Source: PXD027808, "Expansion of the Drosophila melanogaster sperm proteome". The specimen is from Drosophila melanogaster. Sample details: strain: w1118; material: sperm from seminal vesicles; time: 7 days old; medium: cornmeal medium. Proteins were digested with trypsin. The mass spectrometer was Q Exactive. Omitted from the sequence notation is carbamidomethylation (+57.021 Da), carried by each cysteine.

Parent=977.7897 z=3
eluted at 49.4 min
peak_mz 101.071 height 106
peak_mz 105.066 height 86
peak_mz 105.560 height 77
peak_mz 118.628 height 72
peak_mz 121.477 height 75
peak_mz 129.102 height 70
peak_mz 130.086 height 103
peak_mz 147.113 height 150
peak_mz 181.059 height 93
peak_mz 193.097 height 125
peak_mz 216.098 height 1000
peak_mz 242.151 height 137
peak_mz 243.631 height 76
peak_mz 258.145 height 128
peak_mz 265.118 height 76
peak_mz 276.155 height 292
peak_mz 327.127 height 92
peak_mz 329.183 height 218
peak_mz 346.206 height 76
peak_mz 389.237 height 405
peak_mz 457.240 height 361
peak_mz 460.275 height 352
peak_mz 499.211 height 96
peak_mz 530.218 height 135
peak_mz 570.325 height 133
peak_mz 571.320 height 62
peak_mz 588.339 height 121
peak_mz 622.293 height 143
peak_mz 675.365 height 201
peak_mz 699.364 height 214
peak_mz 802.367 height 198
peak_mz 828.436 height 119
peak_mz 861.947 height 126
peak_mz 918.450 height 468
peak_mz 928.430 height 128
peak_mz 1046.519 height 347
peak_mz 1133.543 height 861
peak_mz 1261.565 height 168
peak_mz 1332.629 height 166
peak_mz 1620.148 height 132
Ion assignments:
y_1+ +K: 147.113
y_2+ +E: 276.155
y_3+ +L: 389.237
y_4+ +A: 460.275
y_5+ +Q: 588.339
y_6+ +S: 675.365
y_8+ +DQ: 918.450
y_9+ +Q: 1046.519
y_10+ +S: 1133.543
y_12+ +AQ: 1332.629
b_2+ +SQ: 216.098
b_3+ +L: 329.183
b_4+ +Q: 457.240
b_5+ +L: 570.325
b_6+ +E: 699.364
y_1-H2O+: 129.102
y_1-NH3+: 130.086
y_2-H2O+: 258.145
y_11-H2O++: 622.293
internal QL: 242.151
immonium Q: 101.071
Best candidate: SQLQLEGQEQSQDQAQSQDQSQALEK [0.99]
Modifications: none
Precursor mass error: -0.6 ppm
Intensity explained: 75%
Protein match: GH11711p (CG17093, Q9VKT1)
Order not fixed by the main ion series: S1-Q2, G7-Q14, A15-Q16, D19-Q20